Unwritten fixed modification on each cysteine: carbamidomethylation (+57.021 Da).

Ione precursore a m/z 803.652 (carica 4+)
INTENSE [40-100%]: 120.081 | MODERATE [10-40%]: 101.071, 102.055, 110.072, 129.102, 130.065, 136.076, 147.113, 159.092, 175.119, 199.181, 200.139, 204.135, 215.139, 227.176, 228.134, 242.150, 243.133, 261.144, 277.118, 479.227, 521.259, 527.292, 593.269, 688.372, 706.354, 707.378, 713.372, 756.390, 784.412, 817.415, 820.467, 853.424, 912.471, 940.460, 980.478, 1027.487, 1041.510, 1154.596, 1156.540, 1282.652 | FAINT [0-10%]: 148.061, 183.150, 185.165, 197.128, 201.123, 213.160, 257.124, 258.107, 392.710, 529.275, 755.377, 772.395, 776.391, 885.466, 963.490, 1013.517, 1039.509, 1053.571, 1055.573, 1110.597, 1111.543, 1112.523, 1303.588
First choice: RLEQWAQELQQTGVLGAFESSFLNM[Oxidation]QGK, probability 0.99
Elemental formula: C141H219N39O45S | Matched intensity: 68% | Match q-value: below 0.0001 | Source protein: Laminin subunit beta-2 (Lamb2, Q61292) | Protein positions: 1211-1238 | Species: Mus musculus | Precursor neutral mass: 3210.579 Da | Order not fixed by the main ion series: R1-Q4, Q11-T12, G13-A17, M25-Q26
Peak labels: immonium Q = 101.071; immonium E = 102.055; immonium F = 120.081; y1-H2O = 129.102; y1 = 147.113; immonium W = 159.092; int VL-CO = 185.165; int LN-CO = 200.139; y2 = 204.135; int VL = 213.160; int LE-CO = 215.139; int LN = 228.134; int LQ = 242.150; int LE = 243.133; int QQ = 257.124; int EQ = 258.107; int FE = 277.118; b6 2+ = 392.710; y4 = 479.227; b8 2+ = 521.259; b4 = 527.292; y5-CH4SO = 529.275; y5 = 593.269; y6 = 706.354; b5 = 713.372; b12 2+ = 756.390; b6 = 784.412; y7 = 853.424; b7 = 912.471; y8 = 940.460; y9-CH4SO = 963.490; a8 = 1013.517; y9 = 1027.487; b8 = 1041.510; b9 = 1154.596; y10 = 1156.540; b10 = 1282.652; y11 = 1303.588

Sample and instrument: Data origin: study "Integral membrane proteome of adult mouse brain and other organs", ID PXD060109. The sample material stems from Mus musculus. Digested with trypsin.